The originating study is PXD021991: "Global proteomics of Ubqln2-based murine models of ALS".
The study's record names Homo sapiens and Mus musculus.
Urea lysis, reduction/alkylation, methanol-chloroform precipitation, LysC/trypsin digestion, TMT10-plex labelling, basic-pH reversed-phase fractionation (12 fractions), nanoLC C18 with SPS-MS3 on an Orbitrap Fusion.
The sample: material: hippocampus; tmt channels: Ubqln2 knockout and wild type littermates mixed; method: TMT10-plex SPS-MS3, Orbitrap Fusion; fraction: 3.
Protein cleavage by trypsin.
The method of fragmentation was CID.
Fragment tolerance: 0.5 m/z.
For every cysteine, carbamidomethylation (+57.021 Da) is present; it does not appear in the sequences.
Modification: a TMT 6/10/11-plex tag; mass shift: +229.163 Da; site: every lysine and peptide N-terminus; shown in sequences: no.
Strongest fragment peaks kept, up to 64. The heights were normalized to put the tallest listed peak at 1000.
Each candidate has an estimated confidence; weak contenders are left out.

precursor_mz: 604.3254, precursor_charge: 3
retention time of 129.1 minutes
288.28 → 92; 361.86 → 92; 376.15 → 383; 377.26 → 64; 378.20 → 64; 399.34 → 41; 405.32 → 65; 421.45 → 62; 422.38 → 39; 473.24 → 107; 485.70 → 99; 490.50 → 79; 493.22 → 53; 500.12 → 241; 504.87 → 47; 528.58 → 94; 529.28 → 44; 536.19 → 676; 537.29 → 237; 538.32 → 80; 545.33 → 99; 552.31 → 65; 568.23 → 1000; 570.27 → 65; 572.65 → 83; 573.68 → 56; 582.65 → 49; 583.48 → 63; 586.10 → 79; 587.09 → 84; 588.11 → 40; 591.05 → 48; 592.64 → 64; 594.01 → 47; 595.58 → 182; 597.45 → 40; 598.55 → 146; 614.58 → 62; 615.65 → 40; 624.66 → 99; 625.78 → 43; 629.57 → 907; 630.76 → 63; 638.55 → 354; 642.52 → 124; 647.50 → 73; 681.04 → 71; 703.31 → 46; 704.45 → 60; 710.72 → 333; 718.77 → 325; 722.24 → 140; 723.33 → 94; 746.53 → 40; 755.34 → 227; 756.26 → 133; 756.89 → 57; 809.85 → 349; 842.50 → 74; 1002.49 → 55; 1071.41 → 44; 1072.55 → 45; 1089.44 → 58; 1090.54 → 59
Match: EIVAISCSWCK (0.99)
Molecular formula: C74[13C]8H133N17[15N]2O22S2; Monoisotopic mass: 1809.9523 Da; Mass error: +1.1 ppm; Intensity explained: 48%; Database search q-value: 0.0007; Order not shown by the fragments: E1-I5
Ion assignments:
288.28 → 92 = none; 361.86 → 92 = y_3++; 376.15 → 383 = y_1; 377.26 → 64 = y_1 isotope; 378.20 → 64 = b_5++; 399.34 → 41 = none; 405.32 → 65 = none; 421.45 → 62 = none; 422.38 → 39 = none; 473.24 → 107 = none; 485.70 → 99 = y_5++; 490.50 → 79 = none; 493.22 → 53 = none; 500.12 → 241 = none; 504.87 → 47 = none; 528.58 → 94 = y_6++; 529.28 → 44 = none; 536.19 → 676 = y_2; 537.29 → 237 = y_2 isotope; 538.32 → 80 = none; 545.33 → 99 = b_8++; 552.31 → 65 = none; 568.23 → 1000 = none; 570.27 → 65 = none; 572.65 → 83 = none; 573.68 → 56 = none; 582.65 → 49 = none; 583.48 → 63 = none; 586.10 → 79 = none; 587.09 → 84 = none; 588.11 → 40 = none; 591.05 → 48 = none; 592.64 → 64 = none; 594.01 → 47 = none; 595.58 → 182 = none; 597.45 → 40 = none; 598.55 → 146 = p-H2O+++; 614.58 → 62 = none; 615.65 → 40 = none; 624.66 → 99 = none; 625.78 → 43 = none; 629.57 → 907 = b_9-H2O++; 630.76 → 63 = none; 638.55 → 354 = b_9++; 642.52 → 124 = none; 647.50 → 73 = none; 681.04 → 71 = none; 703.31 → 46 = none; 704.45 → 60 = none; 710.72 → 333 = none; 718.77 → 325 = b_10++; 722.24 → 140 = y_3; 723.33 → 94 = none; 746.53 → 40 = none; 755.34 → 227 = b_5; 756.26 → 133 = b_5 isotope; 756.89 → 57 = none; 809.85 → 349 = none; 842.50 → 74 = b_6; 1002.49 → 55 = b_7; 1071.41 → 44 = none; 1072.55 → 45 = none; 1089.44 → 58 = b_8; 1090.54 → 59 = none